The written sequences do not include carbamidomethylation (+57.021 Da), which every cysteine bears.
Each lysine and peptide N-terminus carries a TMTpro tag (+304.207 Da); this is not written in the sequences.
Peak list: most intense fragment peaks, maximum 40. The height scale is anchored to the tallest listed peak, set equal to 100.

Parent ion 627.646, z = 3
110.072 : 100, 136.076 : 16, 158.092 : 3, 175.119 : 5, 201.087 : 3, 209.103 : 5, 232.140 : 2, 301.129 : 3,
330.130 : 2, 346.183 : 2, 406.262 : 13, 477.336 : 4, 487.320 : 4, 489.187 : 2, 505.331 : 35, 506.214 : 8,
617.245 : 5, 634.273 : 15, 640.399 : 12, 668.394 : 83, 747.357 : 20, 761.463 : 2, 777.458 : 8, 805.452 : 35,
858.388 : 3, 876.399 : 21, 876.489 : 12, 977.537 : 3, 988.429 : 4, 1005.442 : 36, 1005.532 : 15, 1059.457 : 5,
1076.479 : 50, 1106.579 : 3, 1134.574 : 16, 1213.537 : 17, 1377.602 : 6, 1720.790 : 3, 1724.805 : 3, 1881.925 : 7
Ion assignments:
ion	m/z
y1	175.119
y2	232.140
y3	346.183
y4	506.214
y5	634.273
y6	747.357
y7	876.399
y8	1005.442
y9	1076.479
y10	1213.537
b1	406.262
b2	505.331
b3	668.394
b4	805.452
b5	876.489
b6	1005.532
b7	1134.574
y1-NH3	158.092
y4-NH3	489.187
y5-NH3	617.245
y7-H2O	858.388
y9-NH3	1059.457
b2-H2O	487.320
a2	477.336
a3	640.399
a4	777.458
a6	977.537
a7	1106.579
internal-AE	201.087
internal-HA	209.103
internal-YH	301.129
internal-AEE	330.130
H immonium	110.072
Y immonium	136.076
Hits: {"TVYHAEEIQCNGR": "99%"}
PTMs: only the fixed ones
Elemental formula: C73[13C]7H126N22[15N]2O26S
Bonds covered: 12 of 12
Source protein: Cysteine and glycine-rich protein 3 (CSRP3, A0A9F2W7M5)
Species: Python bivittatus
Measured neutral mass: 1879.916 Da
Residues the ladder does not order: none

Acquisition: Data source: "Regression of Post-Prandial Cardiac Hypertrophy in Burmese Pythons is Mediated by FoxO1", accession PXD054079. Source organism: Python bivittatus. Recorded for this sample: material: heart ventricle tissue; mixed: pooled feeding timepoints (TMT multiplex). Protease used: trypsin. The instrument was Q Exactive HF-X. Charge deconvolution was applied to those fragments whose charge was readable.